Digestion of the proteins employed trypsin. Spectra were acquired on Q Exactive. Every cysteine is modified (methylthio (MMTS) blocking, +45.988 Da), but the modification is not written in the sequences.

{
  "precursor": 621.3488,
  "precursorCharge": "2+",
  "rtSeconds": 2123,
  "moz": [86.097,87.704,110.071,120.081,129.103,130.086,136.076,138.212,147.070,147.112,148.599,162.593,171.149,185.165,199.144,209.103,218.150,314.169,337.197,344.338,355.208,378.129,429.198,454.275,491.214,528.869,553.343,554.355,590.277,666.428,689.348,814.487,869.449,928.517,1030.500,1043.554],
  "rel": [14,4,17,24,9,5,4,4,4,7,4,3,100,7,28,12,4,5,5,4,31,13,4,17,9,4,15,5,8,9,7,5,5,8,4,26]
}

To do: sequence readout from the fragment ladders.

The uncharged mass of the precursor at m/z 621.3488 (2+) is 1240.683 Da.

y series (read from the C-terminus; start 19.018, water plus a proton):
y1 147.112: +128.094 = K
y2 218.150: +71.038 = A
y3 355.208: +137.058 = H
y4 454.275: +99.067 = V
y5 553.343: +99.068 = V
y6 666.428: +113.085 = L/I
y8 928.517: +262.089 = a gap, perhaps C(+45.99) + L/I, or D + F, or M + M
y9 1043.554: +115.037 = D
The whole peptide (MH+) lies 198.14 above the last y ion, matching perhaps V + V

b ladder, read from the N-terminal end, beginning with a proton (1.007):
b2 199.144: +198.137 = perhaps V + V
b3 314.169: +115.025 = D
b4 429.198: +115.029 = D
b6 689.348: +260.150 = a gap, perhaps F + L/I

The complement of y 666.428 lies 147.07 from b 429.198: F

What the steps support is {198.137}DDFLVVHAK; they leave the rest open. L stands for leucine or isoleucine, which have the same mass.

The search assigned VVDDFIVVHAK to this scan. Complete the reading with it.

- VV: calculated 198.137, observed 198.137
The peptide's calculated mass is 1240.682 Da.

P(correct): 0.99
Identified fragments: y1 at 147.11; y2 at 218.15; y3 at 355.21; y4 at 454.28; y5 at 553.34; y6 at 666.43; y8 at 928.52; y9 at 1043.55; b2 at 199.14; b3 at 314.17; b4 at 429.20; b6 at 689.35; y1-H2O at 129.10; y1-NH3 at 130.09; y3-H2O at 337.20; a2 at 171.15; int(HA) at 209.10; int(DDF) at 378.13; int(DDFI) at 491.21; Imm-L/I at 86.10; Imm-H at 110.07; Imm-F at 120.08